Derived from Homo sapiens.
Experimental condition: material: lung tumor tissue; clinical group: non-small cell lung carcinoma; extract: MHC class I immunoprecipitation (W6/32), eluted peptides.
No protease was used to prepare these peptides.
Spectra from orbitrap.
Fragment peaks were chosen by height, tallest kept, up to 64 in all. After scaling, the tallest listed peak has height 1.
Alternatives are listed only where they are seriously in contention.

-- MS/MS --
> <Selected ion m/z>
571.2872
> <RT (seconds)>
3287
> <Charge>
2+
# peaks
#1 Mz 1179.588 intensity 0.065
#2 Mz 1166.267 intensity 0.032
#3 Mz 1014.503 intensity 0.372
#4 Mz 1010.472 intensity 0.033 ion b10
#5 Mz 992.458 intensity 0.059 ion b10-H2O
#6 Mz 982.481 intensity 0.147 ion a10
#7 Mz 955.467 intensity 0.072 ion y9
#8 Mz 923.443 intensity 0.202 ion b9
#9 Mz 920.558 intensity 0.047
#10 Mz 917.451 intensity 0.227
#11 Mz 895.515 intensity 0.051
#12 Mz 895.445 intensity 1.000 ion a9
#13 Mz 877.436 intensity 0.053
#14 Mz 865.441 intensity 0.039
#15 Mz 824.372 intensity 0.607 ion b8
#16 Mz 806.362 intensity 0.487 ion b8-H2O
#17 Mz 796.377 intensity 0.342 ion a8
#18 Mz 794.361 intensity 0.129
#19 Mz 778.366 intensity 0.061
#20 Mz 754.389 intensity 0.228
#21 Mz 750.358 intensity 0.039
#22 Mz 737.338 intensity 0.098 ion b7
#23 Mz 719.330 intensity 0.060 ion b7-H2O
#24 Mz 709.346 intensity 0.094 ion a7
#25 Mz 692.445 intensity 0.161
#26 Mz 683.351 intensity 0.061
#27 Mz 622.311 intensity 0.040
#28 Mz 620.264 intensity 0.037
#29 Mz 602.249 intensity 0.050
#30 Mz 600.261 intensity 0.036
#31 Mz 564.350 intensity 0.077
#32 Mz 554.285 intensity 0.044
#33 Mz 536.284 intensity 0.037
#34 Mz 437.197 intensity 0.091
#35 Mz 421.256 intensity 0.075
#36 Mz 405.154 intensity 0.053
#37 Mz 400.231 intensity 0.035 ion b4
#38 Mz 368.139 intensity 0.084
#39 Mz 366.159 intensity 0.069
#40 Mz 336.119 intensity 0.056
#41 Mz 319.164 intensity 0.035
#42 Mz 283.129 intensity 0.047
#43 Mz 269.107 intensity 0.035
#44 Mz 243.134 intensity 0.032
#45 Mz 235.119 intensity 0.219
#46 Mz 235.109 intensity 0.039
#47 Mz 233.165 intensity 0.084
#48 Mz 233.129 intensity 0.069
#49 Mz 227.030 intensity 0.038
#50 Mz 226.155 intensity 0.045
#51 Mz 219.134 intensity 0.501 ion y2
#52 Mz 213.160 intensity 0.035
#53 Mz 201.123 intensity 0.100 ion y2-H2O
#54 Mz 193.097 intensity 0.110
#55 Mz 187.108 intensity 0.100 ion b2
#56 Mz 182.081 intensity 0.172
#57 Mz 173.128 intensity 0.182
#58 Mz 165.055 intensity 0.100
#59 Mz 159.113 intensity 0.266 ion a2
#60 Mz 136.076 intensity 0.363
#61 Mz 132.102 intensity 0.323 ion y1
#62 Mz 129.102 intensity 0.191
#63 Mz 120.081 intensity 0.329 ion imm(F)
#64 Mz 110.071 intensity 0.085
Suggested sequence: SVGRCFSSVSL [very high, 99%]
Mods: none
Molecular formula: C48H80N14O16S
Error: +0.1 ppm
Matched intensity: 54%
Protein: Caveolin-2 (CAV2, P51636)
Location: 147-157
Taxon: Homo sapiens
Observed mass: 1140.560 Da
Apparently also in the isolation window: KPYAFDRVF, 2+, precursor 571.80. Ions: 226.155: b2; 421.256: y3; 536.284: y4; 683.351: y5; 754.389: y6; 917.451: y7; 1014.503: y8